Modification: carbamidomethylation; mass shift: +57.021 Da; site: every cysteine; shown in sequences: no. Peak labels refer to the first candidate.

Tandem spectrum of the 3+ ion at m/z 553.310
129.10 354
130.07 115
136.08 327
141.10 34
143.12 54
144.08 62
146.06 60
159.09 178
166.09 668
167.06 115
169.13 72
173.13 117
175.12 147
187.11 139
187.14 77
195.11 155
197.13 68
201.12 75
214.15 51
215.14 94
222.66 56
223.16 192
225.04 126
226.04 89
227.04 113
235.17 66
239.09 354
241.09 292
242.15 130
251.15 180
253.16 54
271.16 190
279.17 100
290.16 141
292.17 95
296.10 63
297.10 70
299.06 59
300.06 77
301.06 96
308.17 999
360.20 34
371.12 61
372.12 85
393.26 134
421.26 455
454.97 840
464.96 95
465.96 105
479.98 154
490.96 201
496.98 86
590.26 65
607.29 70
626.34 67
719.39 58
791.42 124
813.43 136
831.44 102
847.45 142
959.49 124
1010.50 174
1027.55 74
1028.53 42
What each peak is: y1 = 166.09, y2 = 279.17, b3 = 308.17, b4 = 421.26, b8 = 719.39, b8²⁺ = 360.20, b9 = 847.45, b10 = 1010.50, b12²⁺ = 626.34, b3-H2O = 290.16, a2 = 143.12, a4 = 393.26, internal PSGGQY = 590.26, immonium Y = 136.08
Peptide candidates: {"AVHLPSGGQYKIQIF": "near certain"}
Mods: none
Calculated mass: 1656.8988 Da
Cleavages seen: 8 of 14
Source protein: Gamma-crystallin S (CRYGS, P22914)
Precursor neutral mass: 1656.908 Da

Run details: Biological source: Homo sapiens. Recorded for this sample: material: lens fiber cells; extract: urea-insoluble fraction; lens region: outer nucleus. Digestion protease: trypsin. Fragmentation was carried out by HCD, with Q Exactive as the instrument.